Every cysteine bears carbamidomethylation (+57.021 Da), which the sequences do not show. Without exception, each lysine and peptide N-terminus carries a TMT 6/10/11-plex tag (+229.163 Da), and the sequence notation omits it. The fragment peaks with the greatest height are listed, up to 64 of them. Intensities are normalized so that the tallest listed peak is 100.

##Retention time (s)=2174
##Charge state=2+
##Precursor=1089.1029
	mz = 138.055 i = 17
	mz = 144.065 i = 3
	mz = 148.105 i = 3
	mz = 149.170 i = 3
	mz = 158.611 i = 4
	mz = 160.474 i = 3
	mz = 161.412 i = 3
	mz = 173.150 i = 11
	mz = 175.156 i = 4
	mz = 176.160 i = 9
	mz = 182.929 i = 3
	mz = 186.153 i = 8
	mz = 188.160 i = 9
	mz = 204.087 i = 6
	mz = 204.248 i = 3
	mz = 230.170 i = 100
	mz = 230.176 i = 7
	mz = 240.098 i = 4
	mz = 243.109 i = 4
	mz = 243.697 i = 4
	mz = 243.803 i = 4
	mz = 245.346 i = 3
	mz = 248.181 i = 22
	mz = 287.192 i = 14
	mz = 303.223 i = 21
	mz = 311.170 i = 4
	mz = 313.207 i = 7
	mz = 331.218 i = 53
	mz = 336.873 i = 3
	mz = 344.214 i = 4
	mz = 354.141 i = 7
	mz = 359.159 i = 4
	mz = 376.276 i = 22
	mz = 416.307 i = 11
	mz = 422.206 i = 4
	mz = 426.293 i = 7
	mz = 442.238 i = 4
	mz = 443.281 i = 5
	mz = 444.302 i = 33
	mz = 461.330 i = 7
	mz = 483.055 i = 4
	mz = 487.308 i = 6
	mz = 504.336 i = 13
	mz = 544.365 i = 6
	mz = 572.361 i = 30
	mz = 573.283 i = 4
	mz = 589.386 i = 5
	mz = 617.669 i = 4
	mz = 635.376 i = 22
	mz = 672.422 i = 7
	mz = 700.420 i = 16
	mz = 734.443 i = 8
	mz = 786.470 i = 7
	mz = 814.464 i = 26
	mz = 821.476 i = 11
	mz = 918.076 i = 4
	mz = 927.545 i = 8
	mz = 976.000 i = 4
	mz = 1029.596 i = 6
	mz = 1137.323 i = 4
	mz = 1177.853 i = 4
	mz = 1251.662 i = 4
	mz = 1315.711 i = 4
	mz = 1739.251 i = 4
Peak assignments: 376.28 y1; 504.34 y2; 635.38 y3; 734.44 y4; 821.48 y5; 331.22 b1; 444.30 b2; 572.36 b3; 700.42 b4; 814.46 b5; 927.55 b6; 487.31 y2-NH3; 426.29 b2-H2O; 303.22 a1; 416.31 a2; 544.37 a3; 672.42 a4; 786.47 a5; 243.11 int QN; 359.16 int TEQ; 230.17 tag ion
Peptide call: TIQQNITEQASVMQK (firm)
Molecular formula: C87[13C]8H163N23[15N]2O30S; Theoretical neutral mass: 2176.1927 Da; Error: -0.7 ppm; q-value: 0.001; From protein: Deubiquitinating protein VCPIP1 (Vcpip1, Q8CF97); Location: 714-728; Organism: Rattus norvegicus; Order not shown by the fragments: T7-A10

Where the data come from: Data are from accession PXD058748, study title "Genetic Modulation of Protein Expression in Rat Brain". The origin of the sample is Rattus norvegicus. Conditions of this sample: material: whole brain. enzyme=trypsin. Acquired on Orbitrap Fusion with HCD.